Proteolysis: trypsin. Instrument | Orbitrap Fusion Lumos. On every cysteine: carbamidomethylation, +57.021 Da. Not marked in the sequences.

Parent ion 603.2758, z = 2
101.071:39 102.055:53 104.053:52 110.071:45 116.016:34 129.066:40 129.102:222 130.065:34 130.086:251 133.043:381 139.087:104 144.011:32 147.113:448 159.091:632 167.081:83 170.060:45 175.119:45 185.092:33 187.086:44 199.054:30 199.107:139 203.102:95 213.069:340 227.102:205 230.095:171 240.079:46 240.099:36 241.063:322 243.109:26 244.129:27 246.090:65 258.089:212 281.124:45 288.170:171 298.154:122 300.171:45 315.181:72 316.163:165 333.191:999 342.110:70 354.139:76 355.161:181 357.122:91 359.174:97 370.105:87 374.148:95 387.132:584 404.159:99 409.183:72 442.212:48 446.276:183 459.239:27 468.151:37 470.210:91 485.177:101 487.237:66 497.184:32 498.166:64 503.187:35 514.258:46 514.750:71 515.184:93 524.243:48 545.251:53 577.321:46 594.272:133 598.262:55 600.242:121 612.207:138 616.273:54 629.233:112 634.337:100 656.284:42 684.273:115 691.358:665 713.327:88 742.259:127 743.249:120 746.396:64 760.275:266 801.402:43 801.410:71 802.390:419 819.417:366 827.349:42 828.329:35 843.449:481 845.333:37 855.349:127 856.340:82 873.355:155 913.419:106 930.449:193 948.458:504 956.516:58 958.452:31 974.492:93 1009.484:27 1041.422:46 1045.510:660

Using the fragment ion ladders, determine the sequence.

Precursor record: m/z 603.2758 | charge 2+ | neutral mass 1204.537 Da.

y series, reading in from the C-terminus, initial value water plus a proton (19.018):
y1 147.113: +128.095 = K
y2 333.191: +186.078 = W
y3 446.276: +113.085 = L/I
y4 577.321: +131.045 = M
y5 634.337: +57.016 = G
y6 691.358: +57.021 = G
y7 819.417: +128.059 = Q
y8 948.458: +129.041 = E
y9 1045.510: +97.052 = P
MH+ exceeds the last y ion by 160.03, corresponding to C(+57.02)

The b series is read from the N-terminus and starts from a proton (1.007):
b2 258.089: +257.082 = possibly C(+57.02) + P, or E + Q
b3 387.132: +129.043 = E
b? 629.233: +242.101 = possibly N + Q
b? 760.275: +131.042 = M
b? 873.355: +113.080 = L/I
Whole peptide (MH+, less water) minus the last b ion: 314.18 = possibly K + W

Record: peptide CPEQGGMIWK, matched; mass 1204.537 Da, calculated. These steps cannot tell L from I.

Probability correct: 0.99
Peaks accounted for: 333.191 is y2; 691.358 is y6; 1045.510 is y9; 159.091 is imm W; 387.132 is b3; 948.458 is y8; 147.113 is y1; 802.390 is y7-NH3; 133.043 is a1; 819.417 is y7; 760.275 is b7; 130.086 is y1-NH3; 129.102 is y1-H2O; 258.089 is b2; 227.102 is int. PE; 930.449 is y8-H2O; 446.276 is y3; 355.161 is int. PEQ; 230.095 is a2; 316.163 is y2-NH3; 873.355 is b8; 199.107 is int. PE-CO; 612.207 is b6-NH3; 594.272 is precursor-H2O²⁺; 742.259 is b7-H2O; 855.349 is b8-H2O; 600.242 is int. PEQGGM; 743.249 is b7-NH3; 629.233 is b6; 634.337 is y5; 359.174 is int. GGMI; 374.148 is int. QGGM; 315.181 is y2-H2O; 514.750 is y9-NH3²⁺; 246.090 is int. GGM; 498.166 is b4-NH3; 102.055 is imm E; 104.053 is imm M; 577.321 is y4; 1041.422 is b9-H2O; 240.079 is b2-H2O; 514.258 is y9-H2O²⁺; 300.171 is int. IW; 101.071 is imm Q; 497.184 is b4-H2O; 243.109 is int. QGG